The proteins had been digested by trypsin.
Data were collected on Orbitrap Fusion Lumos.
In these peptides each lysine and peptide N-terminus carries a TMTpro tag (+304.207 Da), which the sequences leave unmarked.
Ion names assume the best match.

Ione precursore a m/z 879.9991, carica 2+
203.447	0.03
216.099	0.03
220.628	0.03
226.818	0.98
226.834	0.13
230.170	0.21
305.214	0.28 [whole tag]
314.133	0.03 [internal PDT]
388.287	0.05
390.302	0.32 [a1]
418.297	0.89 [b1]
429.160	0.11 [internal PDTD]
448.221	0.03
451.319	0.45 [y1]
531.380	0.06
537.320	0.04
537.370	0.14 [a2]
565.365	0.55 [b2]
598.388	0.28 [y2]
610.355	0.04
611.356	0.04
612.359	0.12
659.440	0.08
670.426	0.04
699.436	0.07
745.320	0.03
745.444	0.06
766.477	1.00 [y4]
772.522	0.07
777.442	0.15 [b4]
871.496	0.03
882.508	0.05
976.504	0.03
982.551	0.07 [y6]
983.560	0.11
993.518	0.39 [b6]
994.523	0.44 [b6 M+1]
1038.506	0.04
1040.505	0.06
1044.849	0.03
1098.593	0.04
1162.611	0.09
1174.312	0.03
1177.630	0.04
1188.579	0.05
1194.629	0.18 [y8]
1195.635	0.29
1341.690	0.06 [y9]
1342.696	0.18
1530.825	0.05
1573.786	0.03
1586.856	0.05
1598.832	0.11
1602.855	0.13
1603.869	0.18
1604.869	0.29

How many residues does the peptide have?
10 residues in total.

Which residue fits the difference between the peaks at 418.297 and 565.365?
Peak-to-peak difference 147.068; matches phenylalanine (F), residue mass 147.068.

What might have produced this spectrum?
LFPDTDPAFK [99%]